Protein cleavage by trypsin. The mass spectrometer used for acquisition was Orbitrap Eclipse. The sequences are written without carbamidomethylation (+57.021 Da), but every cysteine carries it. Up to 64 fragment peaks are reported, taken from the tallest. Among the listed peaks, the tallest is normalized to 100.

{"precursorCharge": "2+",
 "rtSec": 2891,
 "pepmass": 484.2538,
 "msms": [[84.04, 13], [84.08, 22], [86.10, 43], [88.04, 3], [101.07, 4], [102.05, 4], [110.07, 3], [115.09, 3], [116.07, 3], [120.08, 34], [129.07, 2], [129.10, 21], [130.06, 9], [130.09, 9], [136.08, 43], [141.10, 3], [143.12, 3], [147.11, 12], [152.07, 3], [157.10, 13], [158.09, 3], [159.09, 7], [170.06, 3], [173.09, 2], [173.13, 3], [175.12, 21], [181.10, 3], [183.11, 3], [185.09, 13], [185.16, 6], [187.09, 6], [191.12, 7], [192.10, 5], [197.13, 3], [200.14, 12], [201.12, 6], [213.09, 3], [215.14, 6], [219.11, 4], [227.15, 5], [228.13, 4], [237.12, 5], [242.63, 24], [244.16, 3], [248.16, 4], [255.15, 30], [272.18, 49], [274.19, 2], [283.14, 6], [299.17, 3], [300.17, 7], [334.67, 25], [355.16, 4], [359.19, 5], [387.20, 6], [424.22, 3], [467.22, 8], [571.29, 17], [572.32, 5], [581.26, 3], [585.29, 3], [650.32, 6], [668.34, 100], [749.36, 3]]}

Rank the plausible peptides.
WLPSPPDR, fairly high, 95%

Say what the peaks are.
imm. L/I: 86.10
imm. D: 88.04
internal-PS-CO: 157.10
y1-NH3: 158.09
imm. W: 159.09
y1: 175.12
internal-PS: 185.09
internal-PD: 213.09
y4 2+: 242.63
a2: 272.18
b2: 300.17
y6 2+: 334.67
y3: 387.20
y4-NH3: 467.22
y6-H2O: 650.32
y6: 668.34